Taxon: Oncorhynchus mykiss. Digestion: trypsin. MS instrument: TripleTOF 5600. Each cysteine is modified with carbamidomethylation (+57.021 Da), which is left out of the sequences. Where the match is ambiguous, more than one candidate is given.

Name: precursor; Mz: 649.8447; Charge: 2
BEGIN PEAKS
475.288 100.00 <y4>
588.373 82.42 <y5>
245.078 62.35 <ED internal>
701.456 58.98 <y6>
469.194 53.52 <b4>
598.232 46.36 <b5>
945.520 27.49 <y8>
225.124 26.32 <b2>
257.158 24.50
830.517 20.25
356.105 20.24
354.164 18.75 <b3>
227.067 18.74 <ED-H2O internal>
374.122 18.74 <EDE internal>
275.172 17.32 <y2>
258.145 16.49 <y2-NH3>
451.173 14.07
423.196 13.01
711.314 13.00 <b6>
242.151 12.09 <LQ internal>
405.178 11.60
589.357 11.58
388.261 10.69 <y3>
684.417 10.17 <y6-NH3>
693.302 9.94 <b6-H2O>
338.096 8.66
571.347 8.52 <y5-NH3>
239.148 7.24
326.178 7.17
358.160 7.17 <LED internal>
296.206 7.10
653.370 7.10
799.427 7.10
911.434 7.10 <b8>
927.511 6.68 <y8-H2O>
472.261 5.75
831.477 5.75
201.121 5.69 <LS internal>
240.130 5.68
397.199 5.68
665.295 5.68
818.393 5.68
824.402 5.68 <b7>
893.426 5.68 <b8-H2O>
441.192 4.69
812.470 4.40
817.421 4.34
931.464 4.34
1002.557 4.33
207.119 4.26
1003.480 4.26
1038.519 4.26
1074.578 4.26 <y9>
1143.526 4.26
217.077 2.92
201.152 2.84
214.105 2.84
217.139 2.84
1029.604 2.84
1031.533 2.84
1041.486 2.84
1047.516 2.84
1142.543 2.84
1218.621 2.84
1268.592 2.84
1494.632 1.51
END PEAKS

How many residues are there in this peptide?
Number of residues: 11.

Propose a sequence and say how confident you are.
  (pyro)-QLEDELLSLQK 99%

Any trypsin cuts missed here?
Missed sites: 0.

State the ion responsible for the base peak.
At m/z 475.288 the ion is y4, which denotes the last 4 residues (SLQK), charge 1+.

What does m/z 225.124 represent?
The annotation at m/z 225.124 is b2, which stands for the first 2 residues (QL), charge 1+.